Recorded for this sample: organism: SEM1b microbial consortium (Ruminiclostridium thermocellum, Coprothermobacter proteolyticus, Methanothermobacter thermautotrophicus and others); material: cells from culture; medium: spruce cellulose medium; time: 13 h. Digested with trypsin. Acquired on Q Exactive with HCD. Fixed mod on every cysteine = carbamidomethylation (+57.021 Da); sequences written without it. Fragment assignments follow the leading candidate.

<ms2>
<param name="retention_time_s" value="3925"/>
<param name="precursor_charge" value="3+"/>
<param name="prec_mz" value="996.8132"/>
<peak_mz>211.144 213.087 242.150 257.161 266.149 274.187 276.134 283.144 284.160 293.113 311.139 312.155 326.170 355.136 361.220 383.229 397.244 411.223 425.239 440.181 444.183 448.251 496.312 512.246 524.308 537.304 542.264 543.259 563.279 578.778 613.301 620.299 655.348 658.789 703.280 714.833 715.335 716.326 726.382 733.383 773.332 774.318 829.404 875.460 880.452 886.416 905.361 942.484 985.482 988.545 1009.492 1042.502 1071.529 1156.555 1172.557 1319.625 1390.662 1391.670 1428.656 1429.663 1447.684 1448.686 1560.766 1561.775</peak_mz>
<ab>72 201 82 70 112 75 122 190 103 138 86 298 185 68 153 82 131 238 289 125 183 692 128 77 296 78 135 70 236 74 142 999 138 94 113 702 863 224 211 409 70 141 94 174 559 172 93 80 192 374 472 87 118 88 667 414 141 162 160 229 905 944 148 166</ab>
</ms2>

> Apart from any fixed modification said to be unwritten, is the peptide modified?
Negative.

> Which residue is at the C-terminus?
R = arginine.

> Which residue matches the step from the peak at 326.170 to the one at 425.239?
Between the peaks lies a gap of 99.069, matching valine (V), for which the residue mass is 99.068.

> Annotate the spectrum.
y2 +VR (274.187); y3 +S (361.220); y4 +S (448.251); y5 +D (563.279); y6 +G (620.299); y7 +I (733.383); y8 +F (880.452); y9 +E (1009.492); y10 +Y (1172.557); y11 +F (1319.625); y12 +A (1390.662); y13 +G (1447.684); y14 +I (1560.766); b2 +LP (211.144); b3 +D (326.170); b4 +V (425.239); b5 +V (524.308); b6 +M (655.348); b7 +A (726.382); b8 +C (886.416); b9 +V (985.482); b10 +G (1042.502); b12 +GG (1156.555); b15 +SNA (1428.656); y2-17 (257.161); y13-18 (1429.663); y13-18(2+) (715.335); a4 (397.244); a5 (496.312); int PD (213.087); int AIG (242.150); int GAF (276.134); int FY-28 (283.144); int YE (293.113); int FY (311.139); int PDV (312.155); int PDVV (411.223); int FYE (440.181); int PDVVM (542.264); int PDVVMA (613.301); y12 isotope (1391.670); y13 isotope (1448.686); y14 isotope (1561.775)

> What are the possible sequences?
{"LPDVVMACVGGGSNAIGAFYEFIGDSSVR": 0.99}

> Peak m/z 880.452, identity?
That peak, m/z 880.452, is y8: the last 8 residues (FIGDSSVR), charge 1+.

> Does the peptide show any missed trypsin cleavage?
None were missed.

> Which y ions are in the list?
y2, y3, y4, y5, y6, y7, y8, y9, y10, y11, y12, y13 and y14.